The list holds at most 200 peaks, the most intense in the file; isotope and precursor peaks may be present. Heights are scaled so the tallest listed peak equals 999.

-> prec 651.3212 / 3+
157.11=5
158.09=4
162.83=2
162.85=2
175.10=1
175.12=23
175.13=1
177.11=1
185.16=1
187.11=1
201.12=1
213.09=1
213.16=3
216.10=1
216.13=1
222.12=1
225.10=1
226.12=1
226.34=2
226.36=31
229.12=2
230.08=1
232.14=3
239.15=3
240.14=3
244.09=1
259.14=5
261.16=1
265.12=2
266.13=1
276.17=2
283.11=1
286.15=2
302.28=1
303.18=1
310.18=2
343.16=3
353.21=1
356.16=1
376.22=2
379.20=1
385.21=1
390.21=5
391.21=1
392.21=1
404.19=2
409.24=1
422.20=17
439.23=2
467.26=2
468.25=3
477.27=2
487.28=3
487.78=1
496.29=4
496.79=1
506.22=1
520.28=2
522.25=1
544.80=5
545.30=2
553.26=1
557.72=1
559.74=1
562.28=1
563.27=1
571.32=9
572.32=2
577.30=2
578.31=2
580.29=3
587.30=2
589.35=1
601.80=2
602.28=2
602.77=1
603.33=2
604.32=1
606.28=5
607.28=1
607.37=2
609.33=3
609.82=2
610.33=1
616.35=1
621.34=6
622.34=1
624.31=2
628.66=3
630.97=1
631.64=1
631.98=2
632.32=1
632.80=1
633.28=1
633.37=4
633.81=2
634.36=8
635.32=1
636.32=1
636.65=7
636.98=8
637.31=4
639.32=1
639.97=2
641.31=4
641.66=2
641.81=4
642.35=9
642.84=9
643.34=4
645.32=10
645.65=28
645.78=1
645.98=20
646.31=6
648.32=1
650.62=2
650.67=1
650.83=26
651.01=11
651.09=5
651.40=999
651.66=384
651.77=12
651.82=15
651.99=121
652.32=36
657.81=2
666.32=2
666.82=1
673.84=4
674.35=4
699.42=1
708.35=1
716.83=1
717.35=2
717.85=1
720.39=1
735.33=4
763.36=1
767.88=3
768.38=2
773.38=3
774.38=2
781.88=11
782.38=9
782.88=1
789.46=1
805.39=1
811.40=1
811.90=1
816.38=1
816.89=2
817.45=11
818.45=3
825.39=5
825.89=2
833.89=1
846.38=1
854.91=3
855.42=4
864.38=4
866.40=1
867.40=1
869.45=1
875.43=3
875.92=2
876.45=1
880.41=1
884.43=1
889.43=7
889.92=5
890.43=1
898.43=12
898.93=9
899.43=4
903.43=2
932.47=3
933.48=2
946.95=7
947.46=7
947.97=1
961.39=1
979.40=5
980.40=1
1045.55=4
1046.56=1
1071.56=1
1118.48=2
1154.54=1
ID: RSYLTPVRDEESESQR (99%)
Modified residues: none; Calculated monoisotopic mass: 1950.9395 Da; Mass error: +1.1 ppm; Intensity explained: 12%; Bond coverage: 14 of 15; From protein: Protein phosphatase 1 regulatory subunit 12A (PPP1R12A, O14974); Position in protein: 667-682; Protein's organism: Homo sapiens; Order not fixed by the main ion series: P6-V7
Peaks accounted for: y1 at 175.12, y2 at 303.18, y3 at 390.21, y5 at 606.28, y6 at 735.33, y7 at 864.38, y8 at 979.40, y11^2 at 666.32, y12^2 at 716.83, y13^2 at 773.38, y14^2 at 854.91, y15^2 at 898.43, b4 at 520.28, b5 at 621.34, b7 at 817.45, b8^2 at 487.28, b9^2 at 544.80, b10^2 at 609.33, b11^2 at 673.84, b12^2 at 717.35, b13^2 at 781.88, b14^2 at 825.39, b15^2 at 889.43, y1-H2O at 157.11, y1-NH3 at 158.09, y2-NH3 at 286.15, y8-H2O at 961.39, y9-NH3 at 1118.48, y9-NH3^2 at 559.74, y11-NH3^2 at 657.81, y14-NH3^2 at 846.38, b5-H2O at 603.33, b9-NH3 at 1071.56, b12-H2O^2 at 708.35, b14-H2O^2 at 816.38, b14-NH3^2 at 816.89, b15-H2O^2 at 880.41, a3 at 379.20, a7 at 789.46, prec-H2O^3 at 645.32, prec-NH3^3 at 645.65, int SQ at 216.10, y3 isotope at 391.21, b8^2 isotope at 487.78, b9^2 isotope at 545.30, b5 isotope at 622.34, prec-NH3^3 isotope at 645.98, prec-NH3^3 2nd isotope at 646.31, y11^2 isotope at 666.82, b11^2 isotope at 674.35, b12^2 isotope at 717.85, b13^2 isotope at 782.38, b13^2 2nd isotope at 782.88, b7 isotope at 818.45, b14^2 isotope at 825.89, y15^2 isotope at 898.93, y15^2 2nd isotope at 899.43, y8 isotope at 980.40

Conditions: Organism of origin: Homo sapiens. Recorded for this sample: strain: MCF7; material: cells; extract: pan-14-3-3 immunoprecipitation. Protease for the digest: trypsin. Instrument used: Orbitrap Exploris 480. Fragmentation used: HCD.